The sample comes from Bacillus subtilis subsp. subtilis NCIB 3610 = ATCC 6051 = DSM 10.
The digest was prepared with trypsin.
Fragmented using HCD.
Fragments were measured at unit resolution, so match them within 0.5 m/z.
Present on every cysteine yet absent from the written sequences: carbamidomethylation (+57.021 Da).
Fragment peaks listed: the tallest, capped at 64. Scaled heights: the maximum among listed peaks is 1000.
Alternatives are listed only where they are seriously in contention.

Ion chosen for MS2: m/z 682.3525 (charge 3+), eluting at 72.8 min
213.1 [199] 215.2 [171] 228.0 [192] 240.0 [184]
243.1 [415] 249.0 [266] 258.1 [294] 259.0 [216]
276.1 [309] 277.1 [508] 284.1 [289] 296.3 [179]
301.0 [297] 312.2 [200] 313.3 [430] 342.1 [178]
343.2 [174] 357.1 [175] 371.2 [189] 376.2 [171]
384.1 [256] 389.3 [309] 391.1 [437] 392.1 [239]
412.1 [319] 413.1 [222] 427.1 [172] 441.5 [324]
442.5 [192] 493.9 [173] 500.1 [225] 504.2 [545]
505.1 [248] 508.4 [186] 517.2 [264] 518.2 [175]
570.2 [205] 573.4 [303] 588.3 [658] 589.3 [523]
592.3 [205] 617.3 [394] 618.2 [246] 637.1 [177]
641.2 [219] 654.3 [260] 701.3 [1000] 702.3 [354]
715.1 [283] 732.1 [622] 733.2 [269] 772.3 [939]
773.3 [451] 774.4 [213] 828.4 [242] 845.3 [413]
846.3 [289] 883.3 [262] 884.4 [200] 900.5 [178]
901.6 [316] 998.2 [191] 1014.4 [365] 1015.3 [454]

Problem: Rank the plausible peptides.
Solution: {"M(+15.99)ENILDLWNQALAQIEK": "firm, 99%"}

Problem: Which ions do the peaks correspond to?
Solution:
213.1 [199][none] 215.2 [171][none] 228.0 [192][none] 240.0 [184][none]
243.1 [415][none] 249.0 [266][a2] 258.1 [294][y2-H2O] 259.0 [216][none]
276.1 [309][y2] 277.1 [508][b2] 284.1 [289][none] 296.3 [179][none]
301.0 [297][none] 312.2 [200][none] 313.3 [430][none] 342.1 [178][none]
343.2 [174][none] 357.1 [175][none] 371.2 [189][y3-H2O] 376.2 [171][none]
384.1 [256][none] 389.3 [309][y3] 391.1 [437][b3] 392.1 [239][none]
412.1 [319][none] 413.1 [222][none] 427.1 [172][none] 441.5 [324][none]
442.5 [192][none] 493.9 [173][none] 500.1 [225][none] 504.2 [545][b4]
505.1 [248][b4 13C] 508.4 [186][none] 517.2 [264][y4] 518.2 [175][none]
570.2 [205][y5-H2O] 573.4 [303][b9++] 588.3 [658][y5] 589.3 [523][none]
592.3 [205][none] 617.3 [394][b5] 618.2 [246][none] 637.1 [177][none]
641.2 [219][none] 654.3 [260][none] 701.3 [1000][y6] 702.3 [354][y6 13C]
715.1 [283][y12++] 732.1 [622][b6] 733.2 [269][b6 13C] 772.3 [939][y7]
773.3 [451][y7 13C] 774.4 [213][none] 828.4 [242][y14++ or b7-NH3] 845.3 [413][b7]
846.3 [289][b7 13C] 883.3 [262][none] 884.4 [200][none] 900.5 [178][y8]
901.6 [316][none] 998.2 [191][none] 1014.4 [365][y9] 1015.3 [454][none]

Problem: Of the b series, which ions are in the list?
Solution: b2, b3, b4, b5, b6, b7 and b9.

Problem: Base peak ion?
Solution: m/z 701.3 is y6: the last 6 residues (LAQIEK), charge 1+.